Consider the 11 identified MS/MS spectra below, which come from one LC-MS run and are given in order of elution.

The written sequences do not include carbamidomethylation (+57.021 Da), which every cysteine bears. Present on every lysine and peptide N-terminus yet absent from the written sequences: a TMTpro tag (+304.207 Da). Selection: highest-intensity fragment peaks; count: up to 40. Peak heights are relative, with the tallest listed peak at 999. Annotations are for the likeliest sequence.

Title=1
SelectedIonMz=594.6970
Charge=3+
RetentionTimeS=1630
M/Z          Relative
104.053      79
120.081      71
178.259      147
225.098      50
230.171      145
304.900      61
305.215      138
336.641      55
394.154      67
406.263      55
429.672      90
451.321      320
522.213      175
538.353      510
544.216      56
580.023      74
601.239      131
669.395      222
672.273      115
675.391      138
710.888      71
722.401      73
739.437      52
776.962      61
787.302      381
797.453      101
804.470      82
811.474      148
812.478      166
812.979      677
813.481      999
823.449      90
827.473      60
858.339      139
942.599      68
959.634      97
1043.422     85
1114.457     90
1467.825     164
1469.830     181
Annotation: y1 = 451.32 | whole tag = 305.22 | y6 = 959.63 | b6 = 823.45 | b5 = 722.40 | y6-NH3 = 942.60 | b1 = 406.26
Match: TTSGATPAAIRK
Assignment confidence: good
Alternative assignments: -
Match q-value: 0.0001

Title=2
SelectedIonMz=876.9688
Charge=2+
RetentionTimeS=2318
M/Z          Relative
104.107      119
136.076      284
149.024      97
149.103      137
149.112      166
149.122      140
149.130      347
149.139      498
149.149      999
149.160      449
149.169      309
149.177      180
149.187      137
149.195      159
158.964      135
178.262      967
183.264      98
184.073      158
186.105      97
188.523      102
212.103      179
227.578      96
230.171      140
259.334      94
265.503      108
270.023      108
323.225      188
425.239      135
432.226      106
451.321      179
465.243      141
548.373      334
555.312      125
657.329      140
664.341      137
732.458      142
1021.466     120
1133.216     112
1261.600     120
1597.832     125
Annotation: y2 = 548.37 | y1 = 451.32 | y4 = 732.46 | b1 = 465.24 | b3 = 664.34
Match: CQAWGNPSPK
Assignment confidence: good
Alternative assignments: -
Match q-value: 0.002

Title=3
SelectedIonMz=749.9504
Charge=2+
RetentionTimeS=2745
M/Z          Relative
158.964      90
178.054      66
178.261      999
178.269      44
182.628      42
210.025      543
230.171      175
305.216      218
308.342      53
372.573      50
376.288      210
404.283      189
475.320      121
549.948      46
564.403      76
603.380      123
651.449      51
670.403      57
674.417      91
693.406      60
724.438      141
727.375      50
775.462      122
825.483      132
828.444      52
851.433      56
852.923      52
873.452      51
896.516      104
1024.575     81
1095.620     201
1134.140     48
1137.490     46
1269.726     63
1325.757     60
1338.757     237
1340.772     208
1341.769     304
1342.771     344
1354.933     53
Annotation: whole tag = 305.22 | a1 = 376.29 | y7 = 1095.62 | b1 = 404.28 | y3 = 724.44 | y4 = 825.48 | b3 = 603.38 | b5 = 775.46 | b2 = 475.32 | y5 = 896.52 | b4 = 674.42 | y6 = 1024.58 | y2 = 564.40
Match: VAQATCKL
Assignment confidence: firm
Alternative assignments: -
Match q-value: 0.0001

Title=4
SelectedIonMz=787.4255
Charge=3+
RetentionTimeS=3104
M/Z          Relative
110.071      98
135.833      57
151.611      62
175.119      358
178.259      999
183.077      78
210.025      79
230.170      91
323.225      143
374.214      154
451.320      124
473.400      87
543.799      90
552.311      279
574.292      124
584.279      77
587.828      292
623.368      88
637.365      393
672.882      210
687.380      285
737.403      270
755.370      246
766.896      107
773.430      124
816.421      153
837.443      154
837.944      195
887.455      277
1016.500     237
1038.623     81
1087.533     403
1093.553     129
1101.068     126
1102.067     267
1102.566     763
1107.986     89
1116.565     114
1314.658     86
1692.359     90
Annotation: y10 = 1087.53 | b10++ = 637.37 | y1 = 175.12 | b9++ = 587.83 | y6 = 687.38 | b8++ = 552.31 | y8 = 887.46 | b12++ = 737.40 | y9 = 1016.50 | b11++ = 672.88 | b14++ M+1 = 837.94 | y3 = 374.21 | b14++ = 837.44 | y7 = 816.42 | y5 = 574.29 | b8-NH3++ = 543.80 | y13 = 1314.66
Match: TRDLGAQGAVAEAELAEAQR
Assignment confidence: firm
Alternative assignments: -
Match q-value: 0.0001

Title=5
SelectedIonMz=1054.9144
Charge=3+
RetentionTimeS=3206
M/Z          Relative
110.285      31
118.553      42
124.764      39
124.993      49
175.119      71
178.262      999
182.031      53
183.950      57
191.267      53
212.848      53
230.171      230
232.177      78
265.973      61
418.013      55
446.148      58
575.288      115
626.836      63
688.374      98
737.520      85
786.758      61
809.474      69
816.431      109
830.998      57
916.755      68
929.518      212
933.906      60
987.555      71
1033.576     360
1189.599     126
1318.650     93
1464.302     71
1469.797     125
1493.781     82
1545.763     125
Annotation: precursor-CH4SO+++ = 1033.58 | y8 = 929.52 | y10 = 1189.60 | y13 = 1545.76 | y5 = 575.29 | y7 = 816.43 | y6 = 688.37 | y11 = 1318.65 | b1 = 737.52 | y1 = 175.12 | b9++ = 987.56 | b6++ = 809.47
Match: KKM[+15.9949]EGDLNEMEIQLSQANR
Assignment confidence: firm
Alternative assignments: -
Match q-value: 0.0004

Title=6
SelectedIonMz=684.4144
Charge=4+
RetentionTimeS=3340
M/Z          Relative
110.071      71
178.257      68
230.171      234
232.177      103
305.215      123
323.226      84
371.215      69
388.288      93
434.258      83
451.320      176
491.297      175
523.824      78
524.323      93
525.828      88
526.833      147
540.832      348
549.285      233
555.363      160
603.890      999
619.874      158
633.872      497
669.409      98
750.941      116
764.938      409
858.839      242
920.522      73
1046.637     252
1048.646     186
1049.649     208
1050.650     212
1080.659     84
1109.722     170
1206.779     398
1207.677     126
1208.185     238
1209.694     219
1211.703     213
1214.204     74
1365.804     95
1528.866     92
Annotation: y5++ = 603.89 | b5++ = 633.87 | b7++ = 764.94 | y5 = 1206.78 | b4++ = 540.83 | b2 = 549.29 | y1 = 451.32 | b3++ = 491.30 | y4 = 1109.72 | y4++ = 555.36 | whole tag = 305.22 | b6 = 1365.80 | b7 = 1528.87 | b4 = 1080.66 | b1 = 434.26
Match: EDKVWVYPPEKK
Assignment confidence: firm
Alternative assignments: -
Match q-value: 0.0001

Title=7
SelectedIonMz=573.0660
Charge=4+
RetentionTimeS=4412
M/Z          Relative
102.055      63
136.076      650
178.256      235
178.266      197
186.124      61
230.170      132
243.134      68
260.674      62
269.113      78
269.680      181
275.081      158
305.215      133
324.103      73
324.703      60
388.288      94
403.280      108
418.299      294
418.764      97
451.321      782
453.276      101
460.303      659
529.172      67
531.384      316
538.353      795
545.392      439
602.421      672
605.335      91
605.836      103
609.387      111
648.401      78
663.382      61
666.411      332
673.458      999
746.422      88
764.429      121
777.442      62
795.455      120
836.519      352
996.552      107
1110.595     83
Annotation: b4 = 673.46 | y2 = 538.35 | y1 = 451.32 | b3 = 602.42 | immonium Y = 136.08 | b5 = 836.52 | y4 = 666.41 | b2 = 531.38 | b1 = 418.30 | y2++ = 269.68 | internal CN = 275.08 | whole tag = 305.22 | y5 = 795.46 | y3 = 609.39 | b6 = 996.55 | b7 = 1110.60 | y4-H2O = 648.40 | internal YC = 324.10 | internal IE = 243.13 | immonium E = 102.06 | y5-H2O = 777.44 | y2-H2O++ = 260.67 | y4-H2O++ = 324.70
Match: LIAAYCNVGDIEGASK
Assignment confidence: firm
Alternative assignments: -
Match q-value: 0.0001

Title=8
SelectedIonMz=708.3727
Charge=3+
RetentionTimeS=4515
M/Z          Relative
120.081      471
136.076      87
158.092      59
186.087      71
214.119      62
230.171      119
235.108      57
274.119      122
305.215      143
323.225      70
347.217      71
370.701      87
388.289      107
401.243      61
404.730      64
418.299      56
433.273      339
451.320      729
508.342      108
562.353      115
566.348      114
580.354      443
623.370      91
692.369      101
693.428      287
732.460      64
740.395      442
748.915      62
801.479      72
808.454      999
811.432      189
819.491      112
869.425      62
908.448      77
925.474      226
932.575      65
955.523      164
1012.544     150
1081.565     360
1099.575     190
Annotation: b4 = 808.45 | y1 = 451.32 | immonium F = 120.08 | y3 = 740.40 | b7-H2O = 1081.57 | b1 = 433.27 | b3 = 693.43 | y5 = 925.47 | b7 = 1099.58 | y4 = 811.43 | b5 = 955.52 | b6 = 1012.54 | whole tag = 305.22 | y2-H2O = 562.35 | y3++ = 370.70 | y5-NH3 = 908.45 | internal NA = 186.09 | internal VN = 214.12 | internal NA-CO = 158.09
Match: QFLDFGSVNACEK
Assignment confidence: firm
Alternative assignments: -
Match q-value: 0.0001

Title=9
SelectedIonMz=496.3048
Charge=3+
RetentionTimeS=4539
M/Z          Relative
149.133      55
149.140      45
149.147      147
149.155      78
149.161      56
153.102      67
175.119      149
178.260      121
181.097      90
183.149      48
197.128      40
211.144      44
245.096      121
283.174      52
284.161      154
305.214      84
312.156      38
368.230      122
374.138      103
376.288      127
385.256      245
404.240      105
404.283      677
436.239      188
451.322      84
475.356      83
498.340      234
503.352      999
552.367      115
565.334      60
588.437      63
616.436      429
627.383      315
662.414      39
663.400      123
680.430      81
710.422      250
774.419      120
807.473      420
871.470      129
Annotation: b2 = 503.35 | b1 = 404.28 | b3 = 616.44 | y7-CH4SO = 807.47 | y5 = 627.38 | y6-CH4SO = 710.42 | y3 = 385.26 | y4 = 498.34 | y7++ = 436.24 | y1 = 175.12 | y7 = 871.47 | a1 = 376.29 | y3-NH3 = 368.23 | internal PM[+15.9949] = 245.10 | y6 = 774.42 | y7-CH4SO++ = 404.24 | internal PM[+15.9949]E = 374.14 | whole tag = 305.21 | a2 = 475.36 | a3 = 588.44 | internal LP-CO = 183.15 | internal LP = 211.14
Match: VVLPM[+15.9949]ELPIR
Assignment confidence: firm
Alternative assignments: -
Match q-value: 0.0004

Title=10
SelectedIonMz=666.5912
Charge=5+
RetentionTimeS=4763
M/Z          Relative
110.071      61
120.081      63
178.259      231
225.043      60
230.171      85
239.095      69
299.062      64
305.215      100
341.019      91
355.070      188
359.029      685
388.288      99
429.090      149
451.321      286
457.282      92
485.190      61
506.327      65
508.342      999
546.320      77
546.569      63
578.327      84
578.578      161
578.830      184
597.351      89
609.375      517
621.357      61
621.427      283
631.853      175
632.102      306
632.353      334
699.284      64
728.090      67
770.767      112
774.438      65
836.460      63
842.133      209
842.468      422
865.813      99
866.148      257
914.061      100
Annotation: y2 = 508.34 | b10+++ = 609.38 | b16+++ M+1 = 842.47 | b8-NH3++ = 632.35 | y1 = 451.32 | y3 = 621.43 | b17+++ M+1 = 866.15 | b16+++ = 842.13 | b8-H2O++ = 631.85 | b14+++ = 770.77 | whole tag = 305.22 | b17+++ = 865.81 | b7++ = 597.35 | internal PEEEVD = 699.28 | immonium H = 110.07 | internal PEEE = 485.19
Match: RPIAQWHSLKPEEEVDALLGK
Assignment confidence: good
Alternative assignments: -
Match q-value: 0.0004

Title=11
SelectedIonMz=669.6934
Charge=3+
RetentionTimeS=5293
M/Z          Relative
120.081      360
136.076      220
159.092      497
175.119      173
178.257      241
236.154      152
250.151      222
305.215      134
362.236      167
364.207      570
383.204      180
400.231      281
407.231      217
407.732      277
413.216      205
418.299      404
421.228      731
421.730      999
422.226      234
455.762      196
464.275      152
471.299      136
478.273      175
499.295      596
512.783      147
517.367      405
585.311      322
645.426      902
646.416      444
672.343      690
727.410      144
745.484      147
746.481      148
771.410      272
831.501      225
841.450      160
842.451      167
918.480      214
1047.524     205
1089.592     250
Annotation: b3 = 645.43 | y6 = 672.34 | immonium W = 159.09 | b2 = 517.37 | b1 = 418.30 | immonium F = 120.08 | y5 = 585.31 | y3 = 400.23 | y7 = 771.41 | b6 = 1089.59 | b4 = 831.50 | y8 = 918.48 | y9 = 1047.52 | y3-NH3 = 383.20 | y1 = 175.12 | whole tag = 305.22
Match: LVQWEEFVSGQPQR
Assignment confidence: firm
Alternative assignments: -
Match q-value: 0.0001

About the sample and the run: Sample species: Mus musculus. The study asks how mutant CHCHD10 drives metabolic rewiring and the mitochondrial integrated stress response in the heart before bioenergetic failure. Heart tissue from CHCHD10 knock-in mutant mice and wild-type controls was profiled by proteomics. Experimental condition: material: heart. Proteolysis was carried out with trypsin. Spectra were recorded on Orbitrap Fusion Lumos using HCD fragmentation.